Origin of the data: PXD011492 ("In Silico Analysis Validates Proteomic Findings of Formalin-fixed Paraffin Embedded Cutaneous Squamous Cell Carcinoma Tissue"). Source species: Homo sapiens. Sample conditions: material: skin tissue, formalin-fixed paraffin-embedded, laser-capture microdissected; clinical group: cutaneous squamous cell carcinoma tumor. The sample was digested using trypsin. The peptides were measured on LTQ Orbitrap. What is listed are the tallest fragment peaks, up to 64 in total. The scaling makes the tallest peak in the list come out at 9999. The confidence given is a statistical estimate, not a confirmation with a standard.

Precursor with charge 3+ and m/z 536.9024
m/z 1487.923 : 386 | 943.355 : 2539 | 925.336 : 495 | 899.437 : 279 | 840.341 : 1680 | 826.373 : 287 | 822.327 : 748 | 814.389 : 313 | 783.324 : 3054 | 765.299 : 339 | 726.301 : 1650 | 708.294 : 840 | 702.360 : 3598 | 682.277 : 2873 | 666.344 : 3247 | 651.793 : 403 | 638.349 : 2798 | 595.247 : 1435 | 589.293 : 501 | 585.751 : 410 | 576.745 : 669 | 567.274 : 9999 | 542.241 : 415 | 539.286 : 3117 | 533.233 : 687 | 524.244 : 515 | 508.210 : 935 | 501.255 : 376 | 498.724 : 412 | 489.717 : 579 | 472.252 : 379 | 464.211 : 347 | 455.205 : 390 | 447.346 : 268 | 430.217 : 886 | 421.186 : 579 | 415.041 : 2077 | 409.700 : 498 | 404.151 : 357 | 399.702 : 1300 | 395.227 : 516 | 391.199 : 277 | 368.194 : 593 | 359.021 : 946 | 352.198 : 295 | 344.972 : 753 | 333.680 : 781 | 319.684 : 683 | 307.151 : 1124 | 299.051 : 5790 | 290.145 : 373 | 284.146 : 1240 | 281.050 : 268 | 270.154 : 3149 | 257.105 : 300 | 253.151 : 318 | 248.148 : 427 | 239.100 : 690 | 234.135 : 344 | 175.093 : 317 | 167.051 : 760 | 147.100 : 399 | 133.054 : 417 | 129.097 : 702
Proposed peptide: LRC(cam)HVC(cam)TSSSNC(cam)K 99%
Modifications: carbamidomethylation on C3, carbamidomethylation on C6 and carbamidomethylation on C12
Elemental formula: C61H105N23O22S3
Calculated mass: 1607.6967 Da
Mass error: -7.0 ppm
Intensity explained: 50%
Bonds covered: 9 of 12
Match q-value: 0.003
Organism: Homo sapiens
Measured neutral mass: 1607.685 Da
Residues whose order the peaks leave open: L1-C3, C12-K13
Fragment ions:
m/z 1487.923 : 386 ? | 943.355 : 2539 y8 | 925.336 : 495 y8-H2O | 899.437 : 279 ? | 840.341 : 1680 ? | 826.373 : 287 b6 | 822.327 : 748 ? | 814.389 : 313 ? | 783.324 : 3054 y7 | 765.299 : 339 y7-H2O | 726.301 : 1650 ? | 708.294 : 840 ? | 702.360 : 3598 ? | 682.277 : 2873 y6 | 666.344 : 3247 b5 | 651.793 : 403 b11++ | 638.349 : 2798 a5 | 595.247 : 1435 y5 | 589.293 : 501 ? | 585.751 : 410 b10-H2O++ | 576.745 : 669 ? | 567.274 : 9999 b4 | 542.241 : 415 b9-H2O++ | 539.286 : 3117 a4 | 533.233 : 687 ? | 524.244 : 515 ? | 508.210 : 935 y4 | 501.255 : 376 ? | 498.724 : 412 b8-H2O++ | 489.717 : 579 ? | 472.252 : 379 ? | 464.211 : 347 b7++ | 455.205 : 390 b7-H2O++ | 447.346 : 268 ? | 430.217 : 886 b3 | 421.186 : 579 y3 | 415.041 : 2077 ? | 409.700 : 498 ? | 404.151 : 357 y3-NH3 | 399.702 : 1300 ? | 395.227 : 516 ? | 391.199 : 277 ? | 368.194 : 593 ? | 359.021 : 946 ? | 352.198 : 295 ? | 344.972 : 753 ? | 333.680 : 781 b5++ | 319.684 : 683 ? | 307.151 : 1124 ? | 299.051 : 5790 ? | 290.145 : 373 ? | 284.146 : 1240 b4++ | 281.050 : 268 ? | 270.154 : 3149 ? | 257.105 : 300 ? | 253.151 : 318 ? | 248.148 : 427 ? | 239.100 : 690 ? | 234.135 : 344 ? | 175.093 : 317 ? | 167.051 : 760 ? | 147.100 : 399 ? | 133.054 : 417 ? | 129.097 : 702 ?